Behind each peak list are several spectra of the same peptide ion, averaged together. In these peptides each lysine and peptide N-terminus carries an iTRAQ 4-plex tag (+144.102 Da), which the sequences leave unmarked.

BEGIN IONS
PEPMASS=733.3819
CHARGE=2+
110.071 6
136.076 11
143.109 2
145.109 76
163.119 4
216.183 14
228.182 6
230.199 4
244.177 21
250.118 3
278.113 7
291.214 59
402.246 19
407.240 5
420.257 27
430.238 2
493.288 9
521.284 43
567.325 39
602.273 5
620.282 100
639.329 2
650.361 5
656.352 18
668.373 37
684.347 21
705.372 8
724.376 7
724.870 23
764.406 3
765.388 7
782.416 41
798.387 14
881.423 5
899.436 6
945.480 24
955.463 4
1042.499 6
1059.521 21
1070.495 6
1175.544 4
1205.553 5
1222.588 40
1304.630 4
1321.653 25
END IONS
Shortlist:
  VYNYNTFEK, very high
Mods: only the fixed ones | Monoisotopic mass: 1464.7493 Da | Cleavages seen: 8 of 8
Fragment matches:
136.076	Imm-Y
145.109	cleaved tag
216.183	a_1
244.177	b_1
250.118	internal YN-CO
278.113	internal YN
291.214	y_1
402.246	y_2-H2O
407.240	b_2
420.257	y_2
493.288	a_3
521.284	b_3
567.325	y_3
650.361	y_4-H2O
656.352	a_4
668.373	y_4
684.347	b_4
724.376	p-H2O 2+
724.870	p-NH3 2+
764.406	y_5-H2O
765.388	y_5-NH3
782.416	y_5
798.387	b_5
881.423	b_6-H2O
899.436	b_6
945.480	y_6
1042.499	y_7-NH3
1059.521	y_7
1175.544	b_8
1205.553	y_8-NH3
1222.588	y_8

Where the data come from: Derived from Plasmodium falciparum. The fragmentation method was HCD.